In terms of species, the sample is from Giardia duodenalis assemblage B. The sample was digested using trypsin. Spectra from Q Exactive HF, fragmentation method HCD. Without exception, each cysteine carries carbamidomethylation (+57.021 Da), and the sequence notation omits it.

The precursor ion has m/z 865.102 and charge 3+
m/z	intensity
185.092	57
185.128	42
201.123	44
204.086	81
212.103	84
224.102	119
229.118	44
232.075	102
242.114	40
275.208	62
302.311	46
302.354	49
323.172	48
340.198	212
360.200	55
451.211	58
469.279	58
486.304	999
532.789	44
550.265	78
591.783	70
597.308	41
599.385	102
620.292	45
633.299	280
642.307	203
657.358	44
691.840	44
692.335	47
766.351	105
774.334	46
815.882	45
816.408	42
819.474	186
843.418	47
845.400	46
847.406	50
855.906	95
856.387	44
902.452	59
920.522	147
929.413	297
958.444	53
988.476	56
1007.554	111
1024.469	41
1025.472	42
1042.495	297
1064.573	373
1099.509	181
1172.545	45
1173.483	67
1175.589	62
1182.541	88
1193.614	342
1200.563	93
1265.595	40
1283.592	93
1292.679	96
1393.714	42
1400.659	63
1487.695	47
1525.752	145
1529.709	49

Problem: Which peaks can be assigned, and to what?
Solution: [(275.208, "y2"), (486.304, "y4"), (599.385, "y5"), (819.474, "y7"), (920.522, "y8"), (1007.554, "y9"), (1064.573, "y10"), (532.789, "y10^2+"), (1193.614, "y11"), (597.308, "y11^2+"), (1292.679, "y12"), (1393.714, "y13"), (185.128, "b2"), (766.351, "b8"), (929.413, "b9"), (1042.495, "b10"), (1099.509, "b11"), (550.265, "b11^2+"), (1200.563, "b12"), (1400.659, "b14"), (1529.709, "b15"), (469.279, "y4-NH3"), (1175.589, "y11-H2O"), (1024.469, "b10-H2O"), (1025.472, "b10-NH3"), (1182.541, "b12-H2O"), (591.783, "b12-H2O^2+"), (1283.592, "b13-H2O"), (642.307, "b13-H2O^2+"), (691.840, "b14-H2O^2+"), (692.335, "b14-NH3^2+"), (201.123, "internal-TV"), (212.103, "internal-PN"), (229.118, "internal-VE"), (340.198, "internal-PNK")]

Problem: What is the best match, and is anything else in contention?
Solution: ALGGHTNDYLGTTVEGSTGYIPNKK
Probability: 99%
Not ruled out: -